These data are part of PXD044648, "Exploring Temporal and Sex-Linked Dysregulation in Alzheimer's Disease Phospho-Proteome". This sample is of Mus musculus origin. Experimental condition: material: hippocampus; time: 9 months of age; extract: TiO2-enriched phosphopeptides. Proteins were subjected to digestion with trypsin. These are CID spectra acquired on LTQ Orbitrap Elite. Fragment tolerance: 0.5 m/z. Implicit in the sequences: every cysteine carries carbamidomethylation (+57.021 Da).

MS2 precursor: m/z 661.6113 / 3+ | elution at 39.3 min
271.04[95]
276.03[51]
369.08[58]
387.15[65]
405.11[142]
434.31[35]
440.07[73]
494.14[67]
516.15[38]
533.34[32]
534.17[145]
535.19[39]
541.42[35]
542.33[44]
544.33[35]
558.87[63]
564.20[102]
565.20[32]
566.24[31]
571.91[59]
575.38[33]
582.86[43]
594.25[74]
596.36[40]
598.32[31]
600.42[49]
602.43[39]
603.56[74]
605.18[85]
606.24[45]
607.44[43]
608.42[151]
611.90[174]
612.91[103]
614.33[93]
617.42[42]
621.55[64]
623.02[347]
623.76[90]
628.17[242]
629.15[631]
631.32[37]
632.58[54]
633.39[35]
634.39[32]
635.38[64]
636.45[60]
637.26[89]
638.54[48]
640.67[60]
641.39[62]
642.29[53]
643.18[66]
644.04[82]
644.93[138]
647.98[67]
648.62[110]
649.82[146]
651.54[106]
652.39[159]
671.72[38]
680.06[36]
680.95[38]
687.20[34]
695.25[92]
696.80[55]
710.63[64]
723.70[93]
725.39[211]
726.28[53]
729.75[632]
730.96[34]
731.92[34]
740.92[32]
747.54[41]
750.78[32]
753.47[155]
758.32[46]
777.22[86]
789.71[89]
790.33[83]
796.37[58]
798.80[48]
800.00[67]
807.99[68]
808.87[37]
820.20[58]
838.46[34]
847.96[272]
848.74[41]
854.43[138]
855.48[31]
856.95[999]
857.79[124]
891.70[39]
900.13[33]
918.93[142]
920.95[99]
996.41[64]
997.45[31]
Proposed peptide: AAQPPTETAES[+79.9663]SQAEEEK (60%) or AAQPPTETAESS[+79.9663]QAEEEK (40%)
Observed mass: 1981.812 Da
Fragment ions for the leading candidate:
271.04 b3
276.03 y2
405.11 y3
534.17 y4
535.19 y4 isotope
605.18 y5
606.24 y5 isotope
629.15 p-H3PO4 3+
644.93 y11 2+
695.25 b7
725.39 b14 2+
789.71 b15 2+
796.37 b8
847.96 y15-H2O 2+
854.43 b16 2+
856.95 y15 2+
918.93 b17 2+
920.95 y16 2+
996.41 b10
997.45 b10 isotope